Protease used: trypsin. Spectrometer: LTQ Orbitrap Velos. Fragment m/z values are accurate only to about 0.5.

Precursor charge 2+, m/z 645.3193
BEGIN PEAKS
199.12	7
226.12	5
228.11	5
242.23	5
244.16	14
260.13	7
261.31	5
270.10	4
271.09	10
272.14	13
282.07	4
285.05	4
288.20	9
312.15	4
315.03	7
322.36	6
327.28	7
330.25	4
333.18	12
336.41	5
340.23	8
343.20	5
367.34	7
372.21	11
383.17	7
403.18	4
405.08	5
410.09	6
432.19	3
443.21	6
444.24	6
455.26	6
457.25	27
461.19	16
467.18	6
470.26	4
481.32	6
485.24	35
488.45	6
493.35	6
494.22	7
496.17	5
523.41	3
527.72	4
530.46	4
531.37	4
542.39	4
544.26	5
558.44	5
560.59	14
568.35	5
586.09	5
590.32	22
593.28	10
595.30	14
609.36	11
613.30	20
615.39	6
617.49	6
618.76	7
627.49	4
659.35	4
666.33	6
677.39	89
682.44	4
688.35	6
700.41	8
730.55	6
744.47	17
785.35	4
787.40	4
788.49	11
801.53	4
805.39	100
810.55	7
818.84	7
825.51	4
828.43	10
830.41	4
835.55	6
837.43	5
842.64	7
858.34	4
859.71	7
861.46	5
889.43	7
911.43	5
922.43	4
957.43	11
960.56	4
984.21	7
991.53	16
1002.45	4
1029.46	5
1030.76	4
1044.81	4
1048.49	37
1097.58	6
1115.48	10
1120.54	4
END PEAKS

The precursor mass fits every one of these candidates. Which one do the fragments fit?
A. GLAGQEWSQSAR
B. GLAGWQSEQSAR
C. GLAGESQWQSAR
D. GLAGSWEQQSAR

GLAGWQSEQSAR, option B.

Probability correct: 0.99
Peak annotations:
* 228.11 = y2-H2O
* 242.23 = b3
* 271.09 = a4
* 333.18 = y3
* 443.21 = y4-H2O
* 457.25 = a5
* 461.19 = y4
* 467.18 = b5-H2O
* 485.24 = b5
* 560.59 = y10^2+
* 590.32 = y5
* 595.30 = b6-H2O
* 613.30 = b6
* 659.35 = y6-H2O
* 677.39 = y6
* 700.41 = b7
* 787.40 = y7-H2O
* 805.39 = y7
* 957.43 = b9
* 991.53 = y8
* 1048.49 = y9
* 1097.58 = b11-H2O
* 1115.48 = b11